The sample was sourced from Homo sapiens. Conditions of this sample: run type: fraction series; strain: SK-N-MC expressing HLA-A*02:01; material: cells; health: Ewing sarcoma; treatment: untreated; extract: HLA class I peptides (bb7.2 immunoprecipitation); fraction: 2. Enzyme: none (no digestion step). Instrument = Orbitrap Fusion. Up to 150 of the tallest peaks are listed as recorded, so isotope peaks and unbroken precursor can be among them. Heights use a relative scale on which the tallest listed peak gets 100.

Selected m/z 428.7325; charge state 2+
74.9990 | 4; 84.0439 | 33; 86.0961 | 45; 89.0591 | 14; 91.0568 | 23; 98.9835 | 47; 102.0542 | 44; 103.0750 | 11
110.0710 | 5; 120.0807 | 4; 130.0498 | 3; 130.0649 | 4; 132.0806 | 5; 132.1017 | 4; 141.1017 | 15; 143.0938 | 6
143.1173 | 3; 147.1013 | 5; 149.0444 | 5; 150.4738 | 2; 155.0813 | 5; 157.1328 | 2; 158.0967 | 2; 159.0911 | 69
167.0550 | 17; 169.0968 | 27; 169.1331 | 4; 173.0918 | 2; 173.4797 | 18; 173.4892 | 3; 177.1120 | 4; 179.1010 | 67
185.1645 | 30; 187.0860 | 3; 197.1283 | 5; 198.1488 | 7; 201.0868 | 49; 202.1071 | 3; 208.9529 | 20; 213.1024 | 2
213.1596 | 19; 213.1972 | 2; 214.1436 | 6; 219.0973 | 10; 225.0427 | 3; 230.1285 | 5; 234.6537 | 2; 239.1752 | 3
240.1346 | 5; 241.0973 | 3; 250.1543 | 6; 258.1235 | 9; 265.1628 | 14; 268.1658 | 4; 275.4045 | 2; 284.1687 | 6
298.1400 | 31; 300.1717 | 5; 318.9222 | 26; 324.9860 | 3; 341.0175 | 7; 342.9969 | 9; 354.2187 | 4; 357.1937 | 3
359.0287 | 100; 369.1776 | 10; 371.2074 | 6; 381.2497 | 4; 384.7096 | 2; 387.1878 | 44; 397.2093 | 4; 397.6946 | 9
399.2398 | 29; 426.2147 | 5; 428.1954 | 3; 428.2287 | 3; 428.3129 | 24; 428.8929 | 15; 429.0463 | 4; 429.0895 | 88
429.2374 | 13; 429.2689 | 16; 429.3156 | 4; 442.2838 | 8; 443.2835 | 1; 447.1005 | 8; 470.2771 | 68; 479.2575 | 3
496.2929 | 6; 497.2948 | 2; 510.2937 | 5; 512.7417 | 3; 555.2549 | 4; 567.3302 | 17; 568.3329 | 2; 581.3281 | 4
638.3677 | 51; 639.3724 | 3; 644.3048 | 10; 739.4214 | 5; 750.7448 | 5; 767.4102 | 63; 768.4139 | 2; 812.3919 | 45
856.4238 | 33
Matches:
- VLWAPAEA, 0.98
Molecular formula: C41H61N9O11; Mass error: +1.6 ppm; Intensity explained: 42%; Bond coverage: 6 of 7; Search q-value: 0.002; Protein match: Sphingomyelin phosphodiesterase (SMPD1, P17405); Protein positions: 54-61; Order taken from the database: V1-L2
Peaks accounted for: y2 (219.0973); y4 (387.1878); y6 (644.3048); b2 (213.1596); b3 (399.2398); b4 (470.2771); b5 (567.3302); b6 (638.3677); b7 (767.4102); y2-H2O (201.0868); y4-H2O (369.1776); a2 (185.1645); a4 (442.2838); APA internal (240.1346); PAE internal (298.1400); LWA internal (371.2074); WAPA internal (426.2147); E-H2O immonium (84.0439); L/I immonium (86.0961); E immonium (102.0542); W immonium (159.0911); a4 isotope (443.2835); b5 isotope (568.3329); b6 isotope (639.3724); b7 isotope (768.4139)